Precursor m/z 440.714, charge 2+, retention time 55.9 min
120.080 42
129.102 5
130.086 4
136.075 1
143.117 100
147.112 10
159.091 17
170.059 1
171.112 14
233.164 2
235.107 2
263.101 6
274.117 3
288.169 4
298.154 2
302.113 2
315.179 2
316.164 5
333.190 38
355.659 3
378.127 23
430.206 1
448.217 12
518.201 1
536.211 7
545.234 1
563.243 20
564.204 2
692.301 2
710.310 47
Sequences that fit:
1) GLFDDWK 99%
Mods: none; Elemental formula: C42H57N9O12; Intensity explained: 95%; Bond coverage: 5 of 6; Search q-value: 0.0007; Precursor neutral mass: 879.413 Da
Assignments:
120.080 42 imm. F
129.102 5 y1-H2O
130.086 4 y1-NH3
136.075 1 n/a
143.117 100 a2
147.112 10 y1
159.091 17 imm. W
170.059 1 n/a
171.112 14 b2
233.164 2 n/a
235.107 2 FD-CO internal
263.101 6 FD internal
274.117 3 DW-CO internal
288.169 4 n/a
298.154 2 n/a
302.113 2 DW internal
315.179 2 y2-H2O
316.164 5 y2-NH3
333.190 38 y2
355.659 3 y5++
378.127 23 FDD internal
430.206 1 y3-H2O
448.217 12 y3
518.201 1 n/a
536.211 7 n/a
545.234 1 y4-H2O
563.243 20 y4
564.204 2 FDDW internal
692.301 2 y5-H2O
710.310 47 y5

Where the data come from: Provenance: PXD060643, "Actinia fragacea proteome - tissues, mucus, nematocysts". Organism(s): Actinia fragacea. The protease here was trypsin. Analysis was carried out on Q Exactive HF.